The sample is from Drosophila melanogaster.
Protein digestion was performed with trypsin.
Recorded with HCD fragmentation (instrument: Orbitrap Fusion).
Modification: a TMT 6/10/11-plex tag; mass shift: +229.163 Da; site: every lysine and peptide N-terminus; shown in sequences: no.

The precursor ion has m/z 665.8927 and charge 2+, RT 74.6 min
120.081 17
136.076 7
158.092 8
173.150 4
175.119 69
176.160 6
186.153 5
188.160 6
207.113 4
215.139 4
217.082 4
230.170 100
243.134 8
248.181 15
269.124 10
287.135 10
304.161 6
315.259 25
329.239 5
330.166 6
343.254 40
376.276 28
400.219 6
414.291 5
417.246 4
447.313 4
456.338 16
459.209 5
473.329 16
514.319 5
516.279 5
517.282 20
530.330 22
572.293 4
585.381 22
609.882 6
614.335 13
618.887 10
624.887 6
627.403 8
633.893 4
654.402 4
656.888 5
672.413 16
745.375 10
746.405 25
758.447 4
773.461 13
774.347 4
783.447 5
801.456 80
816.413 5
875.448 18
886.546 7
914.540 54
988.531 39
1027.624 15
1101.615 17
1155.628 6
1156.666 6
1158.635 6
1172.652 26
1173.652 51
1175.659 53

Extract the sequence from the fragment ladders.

Neutral mass 1329.771 Da (precursor m/z 665.8927, 2+).

From a start of water plus a proton (19.018), the y ions read from the C-terminal end:
y1 175.119: +156.101 = R
y2 304.161: +129.042 = E
y3 417.246: +113.085 = L/I
y4 530.330: +113.084 = L/I
y6 746.405: +216.075 = possibly C + L/I, or D + T, or E + S (order not shown)
y7 875.448: +129.043 = E
y8 988.531: +113.083 = L/I
Remainder from the last y ion to MH+: 342.25 = L/I with the terminal +229.16

b-ion ladder, read starting at the N-terminus, from a single proton (1.007):
b1 343.254: +342.247 = L/I with the terminal +229.16
b2 456.338: +113.084 = L/I
b3 585.381: +129.043 = E
b4 672.413: +87.032 = S
b5 801.456: +129.043 = E
b6 914.540: +113.084 = L/I
b7 1027.624: +113.084 = L/I
b8 1156.666: +129.042 = E
End of the b ladder to MH+ - H2O: 156.10 = R

The peptide comes out as LLESELIER, calculated mass 1329.771 Da. Caveat: nothing in these steps tells L from I.

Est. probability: 0.99
Fragment assignments: 175.119: y1, 304.161: y2, 417.246: y3, 530.330: y4, 746.405: y6, 875.448: y7, 988.531: y8, 343.254: b1, 456.338: b2, 585.381: b3, 672.413: b4, 801.456: b5, 914.540: b6, 1027.624: b7, 1156.666: b8, 158.092: y1-NH3, 287.135: y2-NH3, 400.219: y3-NH3, 654.402: b4-H2O, 783.447: b5-H2O, 315.259: a1, 773.461: a5, 886.546: a6, 656.888: precursor-H2O++, 215.139: internal-LE-CO, 217.082: internal-ES, 243.134: internal-LE, 330.166: internal-LES, 459.209: internal-LESE, 230.170: whole tag